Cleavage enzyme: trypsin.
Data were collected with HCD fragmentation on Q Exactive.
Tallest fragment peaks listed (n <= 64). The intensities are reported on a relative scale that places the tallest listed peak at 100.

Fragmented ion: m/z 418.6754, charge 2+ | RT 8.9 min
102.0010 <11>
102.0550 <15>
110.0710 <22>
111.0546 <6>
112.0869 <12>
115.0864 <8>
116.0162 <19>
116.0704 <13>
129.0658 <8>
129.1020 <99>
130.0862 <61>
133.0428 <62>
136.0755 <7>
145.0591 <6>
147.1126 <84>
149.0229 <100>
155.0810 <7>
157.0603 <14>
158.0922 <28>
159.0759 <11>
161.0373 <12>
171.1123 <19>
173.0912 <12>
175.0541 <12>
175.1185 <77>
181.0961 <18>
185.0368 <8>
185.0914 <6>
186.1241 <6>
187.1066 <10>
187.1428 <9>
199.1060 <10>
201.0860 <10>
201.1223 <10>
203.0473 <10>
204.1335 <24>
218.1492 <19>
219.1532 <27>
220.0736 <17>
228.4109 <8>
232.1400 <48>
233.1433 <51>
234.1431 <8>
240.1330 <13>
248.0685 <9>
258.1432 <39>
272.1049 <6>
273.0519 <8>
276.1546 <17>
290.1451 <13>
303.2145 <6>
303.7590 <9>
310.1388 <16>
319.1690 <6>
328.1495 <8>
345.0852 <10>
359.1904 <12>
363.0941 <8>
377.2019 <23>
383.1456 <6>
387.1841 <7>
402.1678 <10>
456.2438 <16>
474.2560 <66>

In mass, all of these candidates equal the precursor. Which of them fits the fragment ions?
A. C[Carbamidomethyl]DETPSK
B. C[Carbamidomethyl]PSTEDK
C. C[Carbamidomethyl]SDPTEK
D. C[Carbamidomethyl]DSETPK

The peptide is C[Carbamidomethyl]SDPTEK (C). Count the b and y ions that match: 2 for A, 1 for B, 6 for C and 3 for D.

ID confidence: secure
Peak assignments:
| m/z | ion |
|---|---|
| 147.11 | y1 |
| 276.15 | y2 |
| 377.20 | y3 |
| 474.26 | y4 |
| 248.07 | b2 |
| 363.09 | b3 |
| 129.10 | y1-H2O |
| 130.09 | y1-NH3 |
| 258.14 | y2-H2O |
| 359.19 | y3-H2O |
| 456.24 | y4-H2O |
| 345.09 | b3-H2O |
| 133.04 | a1 |
| 220.07 | a2 |
| 310.14 | PTE-H2O internal |
| 328.15 | PTE internal |
| 102.06 | E immonium |